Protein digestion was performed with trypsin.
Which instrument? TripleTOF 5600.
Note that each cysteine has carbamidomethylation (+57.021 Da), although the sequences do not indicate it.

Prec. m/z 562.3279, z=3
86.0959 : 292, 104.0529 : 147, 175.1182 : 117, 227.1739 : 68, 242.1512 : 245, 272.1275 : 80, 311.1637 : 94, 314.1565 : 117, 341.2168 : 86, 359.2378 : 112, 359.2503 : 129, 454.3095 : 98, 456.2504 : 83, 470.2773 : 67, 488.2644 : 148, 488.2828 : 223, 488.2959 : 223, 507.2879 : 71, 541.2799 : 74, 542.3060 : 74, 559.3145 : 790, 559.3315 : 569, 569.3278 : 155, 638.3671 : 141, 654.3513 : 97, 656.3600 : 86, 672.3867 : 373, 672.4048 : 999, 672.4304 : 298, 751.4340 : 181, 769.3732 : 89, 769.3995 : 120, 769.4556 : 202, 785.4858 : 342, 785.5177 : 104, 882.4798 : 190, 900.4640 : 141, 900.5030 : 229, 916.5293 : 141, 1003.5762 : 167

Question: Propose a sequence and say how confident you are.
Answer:
* IQVIDISMILAEAIR [confident, 99%]

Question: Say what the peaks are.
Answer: 175.12: y(1); 359.24: y(3); 488.28: y(4); 559.31: y(5); 672.40: y(6); 785.49: y(7); 916.53: y(8); 1003.58: y(9); 242.15: b(2); 341.22: b(3); 454.31: b(4); 569.33: b(5); 769.46: b(7); 900.50: b(8); 470.28: y(4)-H2O; 751.43: b(7)-H2O; 882.48: b(8)-H2O; 227.17: int(IL); 86.10: immonium L/I; 104.05: immonium M

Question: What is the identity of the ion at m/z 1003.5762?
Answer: m/z 1003.5762 is assigned as y(9), that is, the last 9 residues (SMILAEAIR), charge 1+.